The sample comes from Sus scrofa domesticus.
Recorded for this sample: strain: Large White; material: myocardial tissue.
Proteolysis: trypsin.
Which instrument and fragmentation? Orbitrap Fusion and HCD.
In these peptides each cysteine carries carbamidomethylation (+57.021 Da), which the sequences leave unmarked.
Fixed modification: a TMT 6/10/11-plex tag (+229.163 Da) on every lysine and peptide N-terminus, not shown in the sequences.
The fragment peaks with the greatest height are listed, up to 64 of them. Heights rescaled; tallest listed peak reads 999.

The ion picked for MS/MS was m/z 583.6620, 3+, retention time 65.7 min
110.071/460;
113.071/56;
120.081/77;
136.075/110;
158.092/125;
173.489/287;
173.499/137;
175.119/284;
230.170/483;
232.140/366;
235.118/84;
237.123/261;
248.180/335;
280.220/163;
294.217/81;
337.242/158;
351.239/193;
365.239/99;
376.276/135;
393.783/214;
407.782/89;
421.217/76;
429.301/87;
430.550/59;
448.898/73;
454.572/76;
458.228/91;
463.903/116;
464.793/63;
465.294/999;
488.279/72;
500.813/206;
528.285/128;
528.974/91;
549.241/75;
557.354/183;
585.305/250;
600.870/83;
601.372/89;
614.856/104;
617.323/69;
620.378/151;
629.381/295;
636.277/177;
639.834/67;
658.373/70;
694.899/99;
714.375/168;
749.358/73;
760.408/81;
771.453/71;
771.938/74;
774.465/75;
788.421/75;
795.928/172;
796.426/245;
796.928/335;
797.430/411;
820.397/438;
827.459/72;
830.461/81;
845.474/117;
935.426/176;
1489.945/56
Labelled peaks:
175.119,y1
232.140,y2
549.241,y5
636.277,y6
749.358,y7
820.397,y8
935.426,y9
294.217,b1++
351.239,b2++
407.782,b3++
465.294,b4++
500.813,b5++
557.354,b6++
600.870,b7++
629.381,b8++
694.899,b9++
158.092,y1-NH3
620.378,b8-H2O++
230.170,tag ion
601.372,b7++ M+1
Peptide: KNIDALSGMEGR [very high]
Modifications: only the fixed ones
Formula: C68[13C]8H131N19[15N]2O23S
Monoisotopic mass: 1747.9656 Da
Precursor error: -0.8 ppm
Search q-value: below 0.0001
Measured neutral mass: 1747.964 Da